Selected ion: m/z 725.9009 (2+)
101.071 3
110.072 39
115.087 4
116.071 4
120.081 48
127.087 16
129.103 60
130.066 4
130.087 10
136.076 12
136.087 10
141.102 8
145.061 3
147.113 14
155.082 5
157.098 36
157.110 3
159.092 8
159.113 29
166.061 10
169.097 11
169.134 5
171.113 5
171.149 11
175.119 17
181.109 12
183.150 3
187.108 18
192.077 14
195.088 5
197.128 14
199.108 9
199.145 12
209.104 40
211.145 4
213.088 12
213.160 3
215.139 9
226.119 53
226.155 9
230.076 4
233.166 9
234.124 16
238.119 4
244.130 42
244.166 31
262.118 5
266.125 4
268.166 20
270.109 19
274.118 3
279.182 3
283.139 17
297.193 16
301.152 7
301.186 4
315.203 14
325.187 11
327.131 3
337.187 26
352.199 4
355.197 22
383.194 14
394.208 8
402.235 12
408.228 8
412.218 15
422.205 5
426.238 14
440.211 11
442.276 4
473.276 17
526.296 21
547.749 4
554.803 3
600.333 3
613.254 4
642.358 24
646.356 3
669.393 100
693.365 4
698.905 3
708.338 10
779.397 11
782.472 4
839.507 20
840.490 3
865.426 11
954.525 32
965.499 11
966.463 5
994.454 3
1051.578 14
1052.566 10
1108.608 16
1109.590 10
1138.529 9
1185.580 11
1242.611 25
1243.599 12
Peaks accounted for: 147.11 y1 +K, 244.17 y2 +P, 315.20 y3 +A, 402.24 y4 +S, 473.28 y5 +A, 669.39 y7 +PV, 782.47 y8 +I, 839.51 y9 +G, 954.53 y10 +N[Deamidated], 1051.58 y11 +P, 526.30 y11++, 1108.61 y12 +G, 554.80 y12++, 157.10 b2 +GV, 244.13 b3 +S, 130.09 y1-NH3, 226.16 y2-H2O, 297.19 y3-H2O, 226.12 b3-H2O, 325.19 b4-H2O, 129.10 a2, 268.17 int. GIP, 270.11 int. GPN[Deamidated], 327.13 int. GPN[Deamidated]G, 355.20 int. PVAS, 383.19 int. PN[Deamidated]GI, 426.24 int. PVASA
Likeliest peptide: GVSVGPN[Deamidated]GIPVASAPK
Confidence in the match: 0.99
Modified residues: deamidation on N7
Chemical formula: C64H107N17O21
Explained intensity: 46%
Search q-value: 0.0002
Protein: Nucleolar protein 58 (nop-58, Q8X066)
Residues whose order the peaks leave open: G1-V2, P10-V11

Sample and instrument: The material is from Neurospora crassa. Recorded for this sample: strain: FGSC 2489; genotype: wild type; medium: Vogel's salts, pre-grown on 2% sucrose; treatment: D-galacturonic acid + L-rhamnose; dose: 1 mM each; time: 2 minute. Digestion enzyme: trypsin. Instrument used: Q Exactive.